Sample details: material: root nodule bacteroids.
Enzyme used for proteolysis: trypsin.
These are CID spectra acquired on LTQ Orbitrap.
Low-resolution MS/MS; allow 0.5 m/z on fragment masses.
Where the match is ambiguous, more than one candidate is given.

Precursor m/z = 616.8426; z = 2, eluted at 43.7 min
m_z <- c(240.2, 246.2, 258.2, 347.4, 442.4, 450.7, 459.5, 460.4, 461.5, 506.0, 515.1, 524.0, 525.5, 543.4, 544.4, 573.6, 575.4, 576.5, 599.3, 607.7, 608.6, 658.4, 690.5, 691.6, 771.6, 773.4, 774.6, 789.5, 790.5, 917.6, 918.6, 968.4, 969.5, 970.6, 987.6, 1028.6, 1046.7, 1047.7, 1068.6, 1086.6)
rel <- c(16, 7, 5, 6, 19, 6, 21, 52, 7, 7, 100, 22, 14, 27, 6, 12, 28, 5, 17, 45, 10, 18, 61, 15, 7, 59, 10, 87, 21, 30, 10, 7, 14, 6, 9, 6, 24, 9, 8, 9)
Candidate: SVEKVDDLTVK (99%)
Mods: none
Elemental formula: C53H93N13O20
Precursor error: +3.8 ppm
Taxon: Rhizobium leguminosarum
Measured neutral mass: 1231.671 Da
Ion assignments: 246.2 y2, 347.4 y3, 442.4 y4-H2O, 459.5 y8^2, 460.4 y4, 461.5 y4 13C, 515.1 y9-H2O^2, 524.0 y9^2, 543.4 b5, 544.4 b5 13C, 573.6 y10^2, 575.4 y5, 576.5 y5 13C, 607.7 precursor-H2O^2, 658.4 b6, 690.5 y6, 691.6 y6 13C, 771.6 y7-H2O, 773.4 b7, 789.5 y7, 790.5 y7 13C, 917.6 y8, 918.6 y8 13C, 969.5 b9-H2O, 987.6 b9, 1028.6 y9-H2O, 1046.7 y9, 1047.7 y9 13C, 1068.6 b10-H2O, 1086.6 b10